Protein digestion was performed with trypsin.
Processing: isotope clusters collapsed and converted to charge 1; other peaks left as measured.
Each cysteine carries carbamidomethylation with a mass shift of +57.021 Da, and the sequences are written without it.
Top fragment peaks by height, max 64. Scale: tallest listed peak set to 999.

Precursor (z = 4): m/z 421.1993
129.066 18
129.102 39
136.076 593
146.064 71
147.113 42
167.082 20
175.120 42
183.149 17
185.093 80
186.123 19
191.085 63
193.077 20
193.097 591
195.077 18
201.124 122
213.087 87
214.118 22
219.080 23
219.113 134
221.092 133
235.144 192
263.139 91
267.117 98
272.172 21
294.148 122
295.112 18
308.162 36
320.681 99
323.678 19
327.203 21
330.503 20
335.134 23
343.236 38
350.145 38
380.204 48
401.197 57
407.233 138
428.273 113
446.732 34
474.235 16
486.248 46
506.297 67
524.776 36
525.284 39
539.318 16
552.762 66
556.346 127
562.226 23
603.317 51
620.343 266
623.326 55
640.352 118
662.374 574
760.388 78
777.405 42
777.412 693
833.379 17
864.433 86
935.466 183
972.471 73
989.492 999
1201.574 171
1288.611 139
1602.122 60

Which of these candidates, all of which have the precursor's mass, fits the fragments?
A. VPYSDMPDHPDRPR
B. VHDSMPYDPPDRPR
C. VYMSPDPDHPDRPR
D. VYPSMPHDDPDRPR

Answer: C

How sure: 99%
Fragment ions:
136.076  Y immonium
167.082  int. SP-18
175.120  y1
185.093  int. SP
191.085  int. MS-28
213.087  int. PD
219.080  int. MS
235.144  a2
263.139  b2
267.117  int. YM-28
272.172  y2
295.112  int. YM
320.681  y5(2+)
330.503  y8(3+)
350.145  int. PDH
380.204  y6-18(2+)
401.197  y10(3+)
428.273  y3
486.248  y8-18(2+)
525.284  y4-18
552.762  y9(2+)
562.226  int. PDPDH
623.326  y5-17
640.352  y5
760.388  y6-17
777.412  y6
972.471  y8-17
989.492  y8
1201.574  y10
1288.611  y11